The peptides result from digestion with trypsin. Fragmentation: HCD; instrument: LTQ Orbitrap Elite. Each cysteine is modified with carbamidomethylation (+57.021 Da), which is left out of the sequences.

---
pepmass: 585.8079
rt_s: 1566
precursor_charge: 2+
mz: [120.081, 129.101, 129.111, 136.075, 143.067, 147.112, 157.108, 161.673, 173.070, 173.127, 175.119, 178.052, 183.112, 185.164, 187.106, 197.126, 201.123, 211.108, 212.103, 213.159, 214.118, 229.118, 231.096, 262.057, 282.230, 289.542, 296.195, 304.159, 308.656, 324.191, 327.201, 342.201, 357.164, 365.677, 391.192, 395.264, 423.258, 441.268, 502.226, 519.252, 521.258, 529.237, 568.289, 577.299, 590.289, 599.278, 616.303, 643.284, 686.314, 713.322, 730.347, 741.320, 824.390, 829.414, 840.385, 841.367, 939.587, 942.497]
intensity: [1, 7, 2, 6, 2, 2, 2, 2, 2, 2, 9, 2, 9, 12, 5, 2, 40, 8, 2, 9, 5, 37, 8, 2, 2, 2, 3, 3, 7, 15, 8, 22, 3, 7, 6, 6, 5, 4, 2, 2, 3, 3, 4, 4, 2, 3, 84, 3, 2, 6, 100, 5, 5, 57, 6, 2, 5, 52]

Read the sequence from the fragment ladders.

Converting the precursor at m/z 585.8079 (2+) to neutral mass gives 1169.601 Da.

For the y series, read from the C-terminus and start from water plus a proton (19.018):
y1 175.119: +156.101 = R
y2 304.159: +129.040 = E
y3 391.192: +87.033 = S
y4 519.252: +128.060 = Q
y5 616.303: +97.051 = P
y6 730.347: +114.044 = N
y7 829.414: +99.067 = V
y8 942.497: +113.083 = L/I
What is left from the last y ion to MH+: 228.11 = a gap that may be D + L/I, or E + V, or M + P (this step gives no order)

Take a proton (1.007) as the start and read the b series from the N-terminus:
b2 229.118: +228.111 = a gap that may be D + L/I, or E + V, or M + P (this step gives no order)
b3 342.201: +113.083 = L/I
b4 441.268: +99.067 = V

From these steps alone: {228.111}LVNPQSER. Any L could be I.

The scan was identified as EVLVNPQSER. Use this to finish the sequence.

EV weighs 228.111, for the gap of 228.111.
Its calculated mass is 1169.604 Da, and the precursor gives 1169.601.

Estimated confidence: 99%
Assigned peaks:
175.12 y1
304.16 y2
391.19 y3
519.25 y4
616.30 y5
308.66 y5 2+
730.35 y6
365.68 y6 2+
829.41 y7
942.50 y8
229.12 b2
342.20 b3
441.27 b4
157.11 y1-H2O
502.23 y4-NH3
599.28 y5-NH3
713.32 y6-NH3
357.16 y6-NH3 2+
211.11 b2-H2O
324.19 b3-H2O
423.26 b4-H2O
201.12 a2
577.30 p-NH3 2+
185.16 internal VL-CO
212.10 internal NP
213.16 internal VL
214.12 internal VN
327.20 internal LVN